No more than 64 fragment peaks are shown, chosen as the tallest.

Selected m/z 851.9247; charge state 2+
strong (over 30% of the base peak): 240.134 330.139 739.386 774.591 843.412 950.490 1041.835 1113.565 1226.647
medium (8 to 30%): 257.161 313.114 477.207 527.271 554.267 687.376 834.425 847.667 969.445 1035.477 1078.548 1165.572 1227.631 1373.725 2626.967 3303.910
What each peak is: [(313.114, "b3-17"), (330.139, "b3"), (477.207, "b4"), (843.412, "precursor-17^2"), (950.490, "y8"), (1113.565, "y9"), (1226.647, "y10"), (1373.725, "y11")]
Putative peptide: NSQFLYGENQYLVK (fairly confident)
Molecular formula: C78H115N19O24
Monoisotopic mass: 1701.8362 Da
Error: -0.8 ppm
Intensity explained: 53%
Cleavages seen: 4 of 13
Specificity: one end was not made by the enzyme
Residues the ladder does not order: N1-Q3, G7-K14

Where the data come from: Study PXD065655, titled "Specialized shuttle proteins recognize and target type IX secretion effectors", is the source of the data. The sample originates from Flavobacterium johnsoniae. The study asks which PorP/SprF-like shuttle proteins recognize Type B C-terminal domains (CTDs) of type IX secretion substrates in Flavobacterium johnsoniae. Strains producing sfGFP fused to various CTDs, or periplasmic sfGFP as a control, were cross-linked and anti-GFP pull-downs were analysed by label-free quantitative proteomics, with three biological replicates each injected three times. Recorded for this sample: strain: CJ1827 (streptomycin-resistant derivative of ATCC 17061); material: cell lysate; medium: Casitone Yeast Extract (CYE); extract: anti-GFP co-immunoprecipitation after DSSO cross-linking. The proteins were cleaved with trypsin. MS/MS acquired on Q Exactive Plus. Processing: isotope clusters collapsed and converted to charge 1; other peaks left as measured.